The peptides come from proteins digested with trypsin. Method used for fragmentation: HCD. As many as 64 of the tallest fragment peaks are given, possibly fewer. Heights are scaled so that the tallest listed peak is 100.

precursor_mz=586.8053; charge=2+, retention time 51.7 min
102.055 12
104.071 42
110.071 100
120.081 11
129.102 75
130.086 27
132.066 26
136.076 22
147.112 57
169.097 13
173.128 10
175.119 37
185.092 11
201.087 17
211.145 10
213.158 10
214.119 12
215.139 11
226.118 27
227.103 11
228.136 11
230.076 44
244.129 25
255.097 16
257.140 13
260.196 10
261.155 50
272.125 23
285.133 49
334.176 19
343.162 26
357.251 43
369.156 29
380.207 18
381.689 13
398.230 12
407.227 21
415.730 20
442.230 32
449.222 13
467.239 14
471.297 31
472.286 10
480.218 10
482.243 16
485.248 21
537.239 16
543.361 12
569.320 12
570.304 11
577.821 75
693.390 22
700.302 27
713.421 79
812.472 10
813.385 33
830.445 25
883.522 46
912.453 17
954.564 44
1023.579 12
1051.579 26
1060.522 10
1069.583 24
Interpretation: DNIHGYLVNK
Confidence in the match: confident
Modifications: none
Theoretical neutral mass: 1171.5986 Da
Matched intensity: 38%
Backbone bonds with an ion: 8 of 9
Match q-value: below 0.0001
Observed mass: 1171.596 Da
Stretches of unproven order: D1-N2
Peak assignments: 147.112 y1 +K, 261.155 y2 +N, 693.390 y6, 830.445 y7 +H, 415.730 y7²⁺, 230.076 b2 +DN, 343.162 b3 +I, 480.218 b4 +H, 537.239 b5 +G, 700.302 b6 +Y, 813.385 b7 +L, 912.453 b8 +V, 129.102 y1-H2O, 130.086 y1-NH3, 244.129 y2-NH3, 334.176 GYL internal, 110.071 imm H, 136.076 imm Y